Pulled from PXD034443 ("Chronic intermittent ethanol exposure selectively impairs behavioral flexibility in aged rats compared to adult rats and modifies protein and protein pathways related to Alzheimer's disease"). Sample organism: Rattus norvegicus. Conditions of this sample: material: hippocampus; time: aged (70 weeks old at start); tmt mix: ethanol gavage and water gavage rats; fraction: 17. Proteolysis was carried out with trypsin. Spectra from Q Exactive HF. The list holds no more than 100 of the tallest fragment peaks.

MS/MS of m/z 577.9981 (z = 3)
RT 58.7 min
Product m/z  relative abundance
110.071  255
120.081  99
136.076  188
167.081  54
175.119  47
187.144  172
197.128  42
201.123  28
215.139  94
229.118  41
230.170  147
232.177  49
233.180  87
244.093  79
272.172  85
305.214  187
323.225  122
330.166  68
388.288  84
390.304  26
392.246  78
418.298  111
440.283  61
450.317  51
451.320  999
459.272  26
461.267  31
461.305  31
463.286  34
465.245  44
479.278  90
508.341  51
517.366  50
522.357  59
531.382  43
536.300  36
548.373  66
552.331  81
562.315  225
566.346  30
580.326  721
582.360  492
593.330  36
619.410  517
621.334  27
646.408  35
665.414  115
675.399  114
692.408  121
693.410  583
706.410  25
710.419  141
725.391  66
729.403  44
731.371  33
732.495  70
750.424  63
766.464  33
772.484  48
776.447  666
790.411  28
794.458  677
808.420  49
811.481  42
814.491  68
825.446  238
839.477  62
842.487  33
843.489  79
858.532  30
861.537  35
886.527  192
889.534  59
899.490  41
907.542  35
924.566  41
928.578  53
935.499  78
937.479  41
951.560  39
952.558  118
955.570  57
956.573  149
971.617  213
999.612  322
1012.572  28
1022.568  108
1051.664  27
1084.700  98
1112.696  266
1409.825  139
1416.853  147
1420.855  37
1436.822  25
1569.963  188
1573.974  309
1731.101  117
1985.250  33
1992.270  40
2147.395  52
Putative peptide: (+304.21)-SSTITIDQMK(+304.21)
ID confidence: 99%
Other candidates: nothing close
Formula: C62[13C]14H132N14[15N]4O24S
Matched intensity: 51%
Species: Rattus norvegicus
Residues the ladder does not order: none
Ion assignments:
mz,ion
451.320,y1
582.360,y2
710.419,y3
825.446,y4
392.246,b1
479.278,b2
580.326,b3
693.410,b4
794.458,b5
907.542,b6
1022.568,b7
692.408,y3-H2O
808.420,y4-NH3
461.267,b2-H2O
562.315,b3-H2O
675.399,b4-H2O
776.447,b5-H2O
889.534,b6-H2O
552.331,a3
665.414,a4
766.464,a5
187.144,internal TI-CO
197.128,internal TI-H2O
201.123,internal ID-CO
215.139,internal TI
229.118,internal ID
244.093,internal DQ
330.166,internal TID
305.214,intact tag